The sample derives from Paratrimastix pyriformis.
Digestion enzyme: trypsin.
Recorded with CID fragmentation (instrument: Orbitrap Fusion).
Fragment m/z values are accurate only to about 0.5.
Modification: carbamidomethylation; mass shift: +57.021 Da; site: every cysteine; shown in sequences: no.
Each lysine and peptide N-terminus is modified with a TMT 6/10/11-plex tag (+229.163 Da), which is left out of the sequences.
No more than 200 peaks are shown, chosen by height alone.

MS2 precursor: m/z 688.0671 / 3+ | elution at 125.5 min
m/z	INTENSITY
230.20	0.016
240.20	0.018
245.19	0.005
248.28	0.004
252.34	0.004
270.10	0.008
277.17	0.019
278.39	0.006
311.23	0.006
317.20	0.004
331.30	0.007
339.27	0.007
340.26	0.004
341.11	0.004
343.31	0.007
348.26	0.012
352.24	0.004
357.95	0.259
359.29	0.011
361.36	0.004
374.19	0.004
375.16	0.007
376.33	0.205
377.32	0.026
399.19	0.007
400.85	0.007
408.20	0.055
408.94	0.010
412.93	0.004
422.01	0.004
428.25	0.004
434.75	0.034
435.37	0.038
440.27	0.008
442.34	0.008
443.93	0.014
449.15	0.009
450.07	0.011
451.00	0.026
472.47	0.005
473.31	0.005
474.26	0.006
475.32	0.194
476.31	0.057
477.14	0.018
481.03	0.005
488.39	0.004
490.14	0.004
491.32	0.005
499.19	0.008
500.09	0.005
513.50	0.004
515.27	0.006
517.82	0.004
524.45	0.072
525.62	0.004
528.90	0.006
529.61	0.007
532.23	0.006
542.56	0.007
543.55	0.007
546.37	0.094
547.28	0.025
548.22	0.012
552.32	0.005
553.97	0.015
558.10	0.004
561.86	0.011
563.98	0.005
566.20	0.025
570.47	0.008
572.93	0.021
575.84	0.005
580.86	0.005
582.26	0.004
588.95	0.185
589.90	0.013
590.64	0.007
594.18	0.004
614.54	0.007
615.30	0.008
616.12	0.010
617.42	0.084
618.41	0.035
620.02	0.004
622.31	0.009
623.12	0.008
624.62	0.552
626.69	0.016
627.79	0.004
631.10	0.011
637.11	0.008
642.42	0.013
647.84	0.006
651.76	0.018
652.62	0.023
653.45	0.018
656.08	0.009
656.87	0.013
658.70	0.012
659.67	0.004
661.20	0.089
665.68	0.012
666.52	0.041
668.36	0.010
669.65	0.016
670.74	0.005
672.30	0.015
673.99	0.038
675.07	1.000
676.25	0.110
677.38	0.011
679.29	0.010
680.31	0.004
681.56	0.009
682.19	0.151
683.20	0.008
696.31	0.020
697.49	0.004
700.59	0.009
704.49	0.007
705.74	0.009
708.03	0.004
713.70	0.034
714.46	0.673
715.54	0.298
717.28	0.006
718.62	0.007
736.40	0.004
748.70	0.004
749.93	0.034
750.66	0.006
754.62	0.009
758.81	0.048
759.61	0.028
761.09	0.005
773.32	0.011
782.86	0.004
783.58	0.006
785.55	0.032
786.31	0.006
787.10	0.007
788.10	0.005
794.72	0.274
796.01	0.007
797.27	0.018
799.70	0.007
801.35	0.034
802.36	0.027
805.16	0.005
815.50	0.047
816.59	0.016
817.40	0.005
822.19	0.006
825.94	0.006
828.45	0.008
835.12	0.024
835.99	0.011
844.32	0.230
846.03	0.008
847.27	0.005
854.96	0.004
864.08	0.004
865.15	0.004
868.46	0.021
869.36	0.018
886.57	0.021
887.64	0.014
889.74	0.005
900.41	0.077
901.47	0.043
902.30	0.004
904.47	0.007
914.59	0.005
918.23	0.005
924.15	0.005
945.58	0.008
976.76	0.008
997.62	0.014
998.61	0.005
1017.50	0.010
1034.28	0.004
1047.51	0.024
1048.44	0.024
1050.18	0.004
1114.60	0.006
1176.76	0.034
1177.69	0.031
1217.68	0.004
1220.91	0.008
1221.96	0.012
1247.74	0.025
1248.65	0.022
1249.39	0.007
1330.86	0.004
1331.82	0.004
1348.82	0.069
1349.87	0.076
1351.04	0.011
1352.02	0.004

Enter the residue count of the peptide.
It has 15 residues.

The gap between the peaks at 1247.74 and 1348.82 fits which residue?
The gap is 101.08, which matches threonine (T), residue mass 101.05.

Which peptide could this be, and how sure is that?
LVTEEVFEATPAAVK (high)

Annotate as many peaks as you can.
- 675.07: b10++
- 714.46: y5
- 624.62: b9++
- 715.54: y5 isotope
- 794.72: b13++
- 357.95: y5++
- 844.32: b14++
- 376.33: y1
- 475.32: y2
- 588.95: b8++
- 682.19: prec-H2O+++
- 546.37: y3
- 617.42: y4
- 900.41: b6
- 524.45: b7++
- 1348.82: b10
- 476.31: y2 isotope
- 758.81: b12++
- 815.50: y6
- 901.47: b6 isotope
- 618.41: y4 isotope
- 801.35: b5
- 1176.76: b8
- 749.93: b12-H2O++
- 434.75: y7-H2O++
- 785.55: b13-H2O++
- 1177.69: b8 isotope
- 377.32: y1 isotope
- 547.28: y3 isotope
- 1247.74: b9
- 835.12: b14-H2O++
- 1047.51: b7
- 1248.65: b9 isotope
- 886.57: y7
- 572.93: y9-H2O++
- 816.59: y6 isotope
- 887.64: y7 isotope

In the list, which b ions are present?
b5, b6, b7, b8, b9, b10, b12, b13 and b14.

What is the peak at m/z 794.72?
Ion: b13++. m/z: 794.72. Corresponds to the first 13 residues (LVTEEVFEATPAA), charge 2+.